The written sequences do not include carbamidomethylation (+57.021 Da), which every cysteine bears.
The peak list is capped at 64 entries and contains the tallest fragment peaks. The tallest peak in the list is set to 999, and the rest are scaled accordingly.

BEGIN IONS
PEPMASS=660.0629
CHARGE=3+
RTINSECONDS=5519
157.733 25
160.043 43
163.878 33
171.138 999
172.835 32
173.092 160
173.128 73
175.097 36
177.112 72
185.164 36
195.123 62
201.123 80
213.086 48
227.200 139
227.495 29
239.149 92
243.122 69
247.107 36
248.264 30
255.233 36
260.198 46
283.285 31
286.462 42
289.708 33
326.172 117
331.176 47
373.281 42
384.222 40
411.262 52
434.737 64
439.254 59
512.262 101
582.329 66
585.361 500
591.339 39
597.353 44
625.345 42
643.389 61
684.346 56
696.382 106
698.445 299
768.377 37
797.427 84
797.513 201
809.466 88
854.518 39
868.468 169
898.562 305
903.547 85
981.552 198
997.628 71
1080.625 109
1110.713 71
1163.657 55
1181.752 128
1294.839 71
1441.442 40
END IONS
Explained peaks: {"y2": 260.198, "y3": 373.281, "y5": 585.361, "y6": 698.445, "y7": 797.513, "y8": 898.562, "y9": 997.628, "y10": 1110.713, "y11": 1181.752, "y12": 1294.839, "y17 2+": 903.547, "b2": 173.092, "b7": 684.346, "b8": 797.427, "b9": 868.468, "b9 2+": 434.737, "b10": 981.552, "b11": 1080.625, "b12 2+": 591.339, "b12-H2O": 1163.657, "b12-H2O 2+": 582.329, "internal VT-CO": 173.128, "internal VT": 201.123, "internal PD": 213.086, "internal LPD": 326.172, "internal TVLP": 411.262, "internal LPDL": 439.254}
Best candidate: TAGGFLHIALVTVLPDLLK [near certain, 99%]
Mods: none
Calculated monoisotopic mass: 1977.1663 Da
Bond coverage: 11 of 18
Protein match: Zinc transporter ZIP13 homolog (Zip99C, Q9VAF0)
Taxon: Drosophila melanogaster
Cleavage: one end was not made by the enzyme

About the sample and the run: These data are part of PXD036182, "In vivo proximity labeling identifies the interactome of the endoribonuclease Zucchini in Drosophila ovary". Taxon: Drosophila melanogaster. The proteins had been digested by trypsin. The spectra come from Orbitrap Eclipse, and fragmentation was by HCD.